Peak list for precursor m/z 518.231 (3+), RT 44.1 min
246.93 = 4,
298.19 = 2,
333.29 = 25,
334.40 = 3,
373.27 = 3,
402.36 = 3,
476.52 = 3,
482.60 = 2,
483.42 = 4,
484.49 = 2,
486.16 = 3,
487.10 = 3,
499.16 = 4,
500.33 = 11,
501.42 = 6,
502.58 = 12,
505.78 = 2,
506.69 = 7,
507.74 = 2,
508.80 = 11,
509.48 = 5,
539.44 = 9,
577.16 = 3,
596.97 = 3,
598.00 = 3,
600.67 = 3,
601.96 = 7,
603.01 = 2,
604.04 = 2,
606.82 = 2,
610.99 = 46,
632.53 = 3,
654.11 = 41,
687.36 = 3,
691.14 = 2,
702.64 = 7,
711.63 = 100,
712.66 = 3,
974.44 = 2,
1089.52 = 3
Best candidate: MDNDLMQKEDWK
Reliability: firm
Next best: none in contention
Matched intensity: 66%
Bonds covered: 7 of 11
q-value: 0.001
Protein: Cytochrome c oxidase assembly protein COX19 (A0A8W8LHS5)
Location: 59-70
Organism: Magallana gigas
Order taken from the database: M6-K8, E9-D10, W11-K12
Fragment annotation:
246.93 → b2
333.29 → y2
482.60 → y7²⁺
539.44 → y8²⁺
577.16 → y4
596.97 → y9²⁺
610.99 → b10²⁺
654.11 → y10²⁺
687.36 → y5-H2O
711.63 → y11²⁺

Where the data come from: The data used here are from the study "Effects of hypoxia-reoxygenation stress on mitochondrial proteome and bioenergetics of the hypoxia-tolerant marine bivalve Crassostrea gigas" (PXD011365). Biological source: Magallana gigas. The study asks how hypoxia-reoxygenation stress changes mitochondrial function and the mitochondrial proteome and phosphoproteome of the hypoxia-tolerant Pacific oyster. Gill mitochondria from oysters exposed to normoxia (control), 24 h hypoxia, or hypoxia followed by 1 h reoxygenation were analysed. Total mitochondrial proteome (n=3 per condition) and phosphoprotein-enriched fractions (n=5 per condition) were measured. Sample details: material: gill mitochondria. The digestion used trypsin. How were the ions fragmented? By CID. Fragment m/z values are accurate only to about 0.5.